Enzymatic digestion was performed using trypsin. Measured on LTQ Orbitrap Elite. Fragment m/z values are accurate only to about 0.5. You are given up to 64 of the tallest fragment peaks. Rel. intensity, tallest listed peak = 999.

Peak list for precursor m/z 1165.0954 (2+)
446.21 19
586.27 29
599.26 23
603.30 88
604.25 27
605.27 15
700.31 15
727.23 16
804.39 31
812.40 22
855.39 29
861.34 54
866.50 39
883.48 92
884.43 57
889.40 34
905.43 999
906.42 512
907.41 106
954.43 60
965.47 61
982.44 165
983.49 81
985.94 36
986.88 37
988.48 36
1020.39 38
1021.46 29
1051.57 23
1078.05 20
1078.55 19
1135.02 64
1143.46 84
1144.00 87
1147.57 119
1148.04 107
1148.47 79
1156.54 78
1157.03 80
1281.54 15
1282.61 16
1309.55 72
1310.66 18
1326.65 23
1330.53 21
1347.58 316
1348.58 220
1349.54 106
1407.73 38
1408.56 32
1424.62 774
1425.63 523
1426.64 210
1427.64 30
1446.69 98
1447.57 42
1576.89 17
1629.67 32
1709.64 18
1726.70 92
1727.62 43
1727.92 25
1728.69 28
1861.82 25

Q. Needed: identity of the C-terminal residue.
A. Arginine, i.e. R.

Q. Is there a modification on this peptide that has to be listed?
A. No reportable modification.

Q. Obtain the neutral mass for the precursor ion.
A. A neutral mass of 2328.176 Da follows from (m/z − 1.00728) × 2.

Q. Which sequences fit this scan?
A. SHINFQRVPMVDTSNPFIAR [99%]

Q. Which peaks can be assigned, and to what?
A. 586.27 is y5-NH3, 599.26 is b5, 603.30 is y5, 604.25 is y5 M+1, 700.31 is y6-NH3, 727.23 is b6, 804.39 is y7, 855.39 is a7, 883.48 is b7, 884.43 is b7 M+1, 905.43 is y8, 906.42 is y8 M+1, 954.43 is a8, 965.47 is b8-NH3, 982.44 is b8, 983.49 is b8 M+1, 985.94 is b17 2+, 1020.39 is y9, 1021.46 is y9 M+1, 1051.57 is a9, 1309.55 is b11, 1310.66 is b11 M+1, 1330.53 is y12-NH3, 1347.58 is y12, 1348.58 is y12 M+1, 1407.73 is b12-NH3, 1408.56 is b12-NH3 M+1, 1424.62 is b12, 1425.63 is b12 M+1, 1446.69 is y13, 1447.57 is y13 M+1, 1726.70 is b15, 1727.62 is b15 M+1

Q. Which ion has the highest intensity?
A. m/z 905.43 is due to y8, that is, the last 8 residues (TSNPFIAR), charge 1+.

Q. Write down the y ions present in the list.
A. y5, y7, y8, y9, y12 and y13.

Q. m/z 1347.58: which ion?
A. That's y12 at m/z 1347.58, in other words the last 12 residues (PMVDTSNPFIAR), charge 1+.